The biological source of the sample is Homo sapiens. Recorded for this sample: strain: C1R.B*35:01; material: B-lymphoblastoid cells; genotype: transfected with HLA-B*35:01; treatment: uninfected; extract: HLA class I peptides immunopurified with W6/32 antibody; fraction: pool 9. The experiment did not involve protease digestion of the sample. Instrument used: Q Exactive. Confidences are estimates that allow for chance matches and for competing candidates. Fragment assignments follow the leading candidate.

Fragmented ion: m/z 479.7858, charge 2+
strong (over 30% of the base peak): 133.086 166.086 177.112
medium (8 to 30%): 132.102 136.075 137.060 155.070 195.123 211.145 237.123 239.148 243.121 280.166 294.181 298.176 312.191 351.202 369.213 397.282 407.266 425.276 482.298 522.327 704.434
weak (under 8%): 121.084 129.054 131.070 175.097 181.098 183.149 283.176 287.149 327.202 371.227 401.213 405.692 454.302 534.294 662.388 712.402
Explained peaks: 166.086 (y1); 237.123 (y2); 534.294 (y5); 211.145 (b2); 312.191 (b3); 425.276 (b4); 522.327 (b5); 294.181 (b3-H2O); 407.266 (b4-H2O); 704.434 (b7-H2O); 183.149 (a2); 397.282 (a4); 280.166 (int(PLS-H2O)); 298.176 (int(PLS)); 369.213 (int(PLSA))
Sequences that fit:
1) LPTIPLSAF: 99%
Modified residues: none
Molecular formula: C47H75N9O12
Monoisotopic mass: 957.5535 Da
Error: +3.7 ppm
Explained intensity: 47%
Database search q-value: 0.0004
Protein match: Protein ENL (MLLT1, Q03111)
Neutral mass: 957.557 Da
Residues the ladder does not order: L1-P2, L6-S7